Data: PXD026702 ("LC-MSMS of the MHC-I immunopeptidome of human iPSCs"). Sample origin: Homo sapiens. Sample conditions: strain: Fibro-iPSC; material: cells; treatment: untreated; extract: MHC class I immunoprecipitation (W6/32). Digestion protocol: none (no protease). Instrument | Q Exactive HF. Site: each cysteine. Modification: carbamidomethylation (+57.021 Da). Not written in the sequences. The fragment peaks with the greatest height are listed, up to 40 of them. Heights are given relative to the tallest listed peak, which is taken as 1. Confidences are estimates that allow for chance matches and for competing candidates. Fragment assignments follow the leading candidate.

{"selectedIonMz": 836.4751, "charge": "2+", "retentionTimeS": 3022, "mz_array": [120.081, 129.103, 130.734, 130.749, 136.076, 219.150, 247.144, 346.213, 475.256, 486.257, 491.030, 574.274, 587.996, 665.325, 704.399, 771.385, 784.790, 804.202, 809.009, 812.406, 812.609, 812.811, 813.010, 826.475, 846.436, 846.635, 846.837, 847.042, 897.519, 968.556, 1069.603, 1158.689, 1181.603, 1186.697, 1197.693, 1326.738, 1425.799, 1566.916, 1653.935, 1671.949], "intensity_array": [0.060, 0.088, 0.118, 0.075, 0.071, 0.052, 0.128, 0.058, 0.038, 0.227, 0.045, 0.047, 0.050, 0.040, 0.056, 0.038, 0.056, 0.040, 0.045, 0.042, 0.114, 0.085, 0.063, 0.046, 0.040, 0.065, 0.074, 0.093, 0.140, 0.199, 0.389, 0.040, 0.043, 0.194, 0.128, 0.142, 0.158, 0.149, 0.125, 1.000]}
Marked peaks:
y5: 486.257
y8 +ARL: 826.475
y9 +A: 897.519
y10 +A: 968.556
y11 +T: 1069.603
y12 +K: 1197.693
y13 +E: 1326.738
y14 +V: 1425.799
b2 +FV: 247.144
b3 +V: 346.213
b4 +E: 475.256
b6 +KT: 704.399
b11: 1186.697
b15: 1566.916
a2: 219.150
parent: 1671.949
immonium F: 120.081
What it could be: {"FVVEKTAAARLPPSVS": "secure, 99%"}
PTMs: none | Intensity explained: 68% | Bond coverage: 9 of 15 | Source protein: Multivesicular body subunit 12A (MVB12A, Q96EY5) | Precursor neutral mass: 1670.936 Da